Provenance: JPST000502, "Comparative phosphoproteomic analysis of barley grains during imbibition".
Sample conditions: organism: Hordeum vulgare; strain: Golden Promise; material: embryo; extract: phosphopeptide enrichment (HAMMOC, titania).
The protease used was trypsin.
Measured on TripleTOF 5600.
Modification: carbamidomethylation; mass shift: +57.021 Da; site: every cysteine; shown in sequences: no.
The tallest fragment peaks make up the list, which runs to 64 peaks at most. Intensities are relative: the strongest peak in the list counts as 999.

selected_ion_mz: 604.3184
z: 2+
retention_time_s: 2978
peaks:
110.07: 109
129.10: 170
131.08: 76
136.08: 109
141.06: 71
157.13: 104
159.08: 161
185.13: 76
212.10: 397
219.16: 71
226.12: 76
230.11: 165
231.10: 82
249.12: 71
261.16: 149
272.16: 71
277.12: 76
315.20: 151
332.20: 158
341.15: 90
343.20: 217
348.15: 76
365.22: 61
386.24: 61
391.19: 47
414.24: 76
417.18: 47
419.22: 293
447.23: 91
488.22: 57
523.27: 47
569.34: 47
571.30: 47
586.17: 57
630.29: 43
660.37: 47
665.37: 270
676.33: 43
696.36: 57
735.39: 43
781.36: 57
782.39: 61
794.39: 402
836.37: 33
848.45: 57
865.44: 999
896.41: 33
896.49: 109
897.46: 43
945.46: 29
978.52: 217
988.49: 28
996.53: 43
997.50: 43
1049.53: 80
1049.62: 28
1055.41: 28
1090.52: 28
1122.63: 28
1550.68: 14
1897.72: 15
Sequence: ASAIAEFVSANK (prob. 99%)
Modified residues: none
Chemical formula: C53H86N14O18
Precursor error: -1.8 ppm
Bonds covered: 8 of 11
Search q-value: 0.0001
Neutral mass: 1206.622 Da
Fragment annotation: y8 865.44, y7 794.39, b3-H2O 212.10, y4 419.22, y6 665.37, y9 978.52, b4 343.20, y1-H2O 129.10, b3 230.11, b2 159.08, y3 332.20, a4 315.20, y2 261.16, internal AI-CO 157.13, internal AEFV 447.23, b5 414.24, a2 131.08, internal AI 185.13, b2-H2O 141.06, internal SAI 272.16